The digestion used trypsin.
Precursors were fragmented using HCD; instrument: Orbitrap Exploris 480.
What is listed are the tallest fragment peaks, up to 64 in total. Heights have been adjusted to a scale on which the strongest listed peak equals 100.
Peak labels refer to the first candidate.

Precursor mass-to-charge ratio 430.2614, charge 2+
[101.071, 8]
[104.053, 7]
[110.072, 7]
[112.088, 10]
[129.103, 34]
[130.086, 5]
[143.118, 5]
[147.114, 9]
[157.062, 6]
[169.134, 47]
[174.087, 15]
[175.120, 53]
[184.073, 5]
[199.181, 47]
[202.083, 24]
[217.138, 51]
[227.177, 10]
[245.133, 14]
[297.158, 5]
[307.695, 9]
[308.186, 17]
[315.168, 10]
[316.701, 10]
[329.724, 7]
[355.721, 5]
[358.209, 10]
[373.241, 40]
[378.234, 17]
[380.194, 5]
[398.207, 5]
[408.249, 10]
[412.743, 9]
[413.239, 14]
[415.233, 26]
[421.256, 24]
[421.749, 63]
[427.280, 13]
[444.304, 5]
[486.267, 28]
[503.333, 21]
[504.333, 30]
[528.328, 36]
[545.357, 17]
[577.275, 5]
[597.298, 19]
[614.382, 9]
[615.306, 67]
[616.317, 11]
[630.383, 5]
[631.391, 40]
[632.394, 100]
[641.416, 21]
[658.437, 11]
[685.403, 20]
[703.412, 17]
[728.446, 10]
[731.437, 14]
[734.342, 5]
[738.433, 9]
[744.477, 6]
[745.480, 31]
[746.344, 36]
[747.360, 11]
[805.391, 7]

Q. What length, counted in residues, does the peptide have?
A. 7 residues in total.

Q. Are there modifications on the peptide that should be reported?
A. No, nothing to report.

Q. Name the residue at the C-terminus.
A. R, that is, arginine.

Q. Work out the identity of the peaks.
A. 175.120 [y1] | 444.304 [y3] | 545.357 [y4] | 658.437 [y5] | 329.724 [y5²⁺] | 745.480 [y6] | 373.241 [y6²⁺] | 202.083 [b2] | 315.168 [b3] | 685.403 [b6] | 427.280 [y3-NH3] | 528.328 [y4-NH3] | 641.416 [y5-NH3] | 728.446 [y6-NH3] | 184.073 [b2-H2O] | 297.158 [b3-H2O] | 398.207 [b4-H2O] | 174.087 [a2] | 421.256 [precursor-H2O²⁺] | 421.749 [precursor-NH3²⁺] | 112.088 [imm. R-NH3]

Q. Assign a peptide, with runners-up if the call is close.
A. NSLTIRR (confidence 98%)

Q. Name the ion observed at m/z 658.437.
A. Ion y5 is the peak at m/z 658.437: the last 5 residues (LTIRR), charge 1+.

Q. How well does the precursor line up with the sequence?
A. Calc. m/z 430.2591, error +5.5 ppm.

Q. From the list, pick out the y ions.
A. y1, y3, y4, y5 and y6.